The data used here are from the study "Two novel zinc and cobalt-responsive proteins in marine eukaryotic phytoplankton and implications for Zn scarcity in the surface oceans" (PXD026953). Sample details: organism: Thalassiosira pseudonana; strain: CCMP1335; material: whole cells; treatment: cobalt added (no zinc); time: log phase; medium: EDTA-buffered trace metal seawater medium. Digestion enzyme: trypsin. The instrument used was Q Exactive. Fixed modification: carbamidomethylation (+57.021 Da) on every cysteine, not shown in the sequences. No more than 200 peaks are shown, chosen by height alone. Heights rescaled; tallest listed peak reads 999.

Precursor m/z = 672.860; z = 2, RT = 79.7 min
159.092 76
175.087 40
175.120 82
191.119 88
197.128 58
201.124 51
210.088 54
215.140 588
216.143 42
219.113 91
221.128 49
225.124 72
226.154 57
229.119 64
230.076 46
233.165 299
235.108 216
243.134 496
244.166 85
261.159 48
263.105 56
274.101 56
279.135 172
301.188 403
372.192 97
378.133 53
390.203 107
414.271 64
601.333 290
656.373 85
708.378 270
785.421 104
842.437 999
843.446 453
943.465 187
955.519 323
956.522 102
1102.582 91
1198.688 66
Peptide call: ELFLGENQIGPK
Conf.: 0.99
Mods: none | Theoretical neutral mass: 1343.7085 Da | Share of listed intensity explained: 69% | Bonds covered: 8 of 11 | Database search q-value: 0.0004 | Measured neutral mass: 1343.705 Da
Peak assignments: 215.140 a2, 216.143 a2+i, 225.124 b2-H2O, 226.154 y2-H2O, 233.165 int(LF-CO), 243.134 b2, 244.166 y2, 261.159 int(LF), 301.188 y3, 372.192 b3-H2O, 390.203 b3, 414.271 y4, 656.373 y6, 785.421 y7, 842.437 y8, 843.446 y8+i, 955.519 y9, 956.522 y9+i, 1102.582 y10